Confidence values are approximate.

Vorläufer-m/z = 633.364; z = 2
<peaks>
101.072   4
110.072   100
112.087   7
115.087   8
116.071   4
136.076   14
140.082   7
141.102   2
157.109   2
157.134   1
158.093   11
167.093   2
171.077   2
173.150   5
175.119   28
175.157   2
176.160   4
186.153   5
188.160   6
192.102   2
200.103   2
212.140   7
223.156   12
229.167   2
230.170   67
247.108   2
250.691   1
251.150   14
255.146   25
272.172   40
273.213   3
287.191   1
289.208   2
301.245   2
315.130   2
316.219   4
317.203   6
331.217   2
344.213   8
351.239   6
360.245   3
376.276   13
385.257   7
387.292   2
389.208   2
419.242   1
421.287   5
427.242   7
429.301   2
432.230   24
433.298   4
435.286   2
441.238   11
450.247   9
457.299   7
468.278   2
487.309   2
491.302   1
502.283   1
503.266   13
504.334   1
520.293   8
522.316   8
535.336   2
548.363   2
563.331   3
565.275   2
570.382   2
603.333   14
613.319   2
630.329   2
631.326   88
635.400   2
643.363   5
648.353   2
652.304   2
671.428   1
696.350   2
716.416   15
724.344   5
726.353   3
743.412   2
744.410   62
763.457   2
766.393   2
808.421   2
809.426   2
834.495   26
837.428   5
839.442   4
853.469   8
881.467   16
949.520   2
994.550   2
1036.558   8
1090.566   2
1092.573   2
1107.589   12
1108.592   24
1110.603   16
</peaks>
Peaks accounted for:
mz,ion
175.119,y1
272.172,y2
385.257,y3
522.316,y4
635.400,y5
763.457,y6
834.495,y7
949.520,y8
317.203,b1
432.230,b2
503.266,b3
631.326,b4
744.410,b5
881.467,b6
441.238,b6(2+)
994.550,b7
157.109,y1-18
158.093,y1-17
255.146,y2-17
613.319,b4-18
289.208,a1
603.333,a4
716.416,a5
853.469,a6
200.103,int AQ
223.156,int IH-28
251.150,int IH
315.130,int DAQ
450.247,int AQIH
101.072,imm. Q
110.072,imm. H
112.087,imm. R-17
230.170,tag ion
Suggested sequence: (tmt)-SDAQIHIPR, 99%
Modifications: a TMT 6/10/11-plex tag on the N-terminus | Molecular formula: C52[13C]4H93N16[15N]O16 | Bond coverage: 8 of 8 | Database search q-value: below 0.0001 | Organism: Mus musculus

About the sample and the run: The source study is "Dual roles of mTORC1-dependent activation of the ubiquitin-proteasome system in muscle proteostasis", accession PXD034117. Material from Mus musculus was analysed. Sample conditions: material: skeletal muscle. The digesting enzyme was trypsin. Acquisition instrument: Q Exactive HF.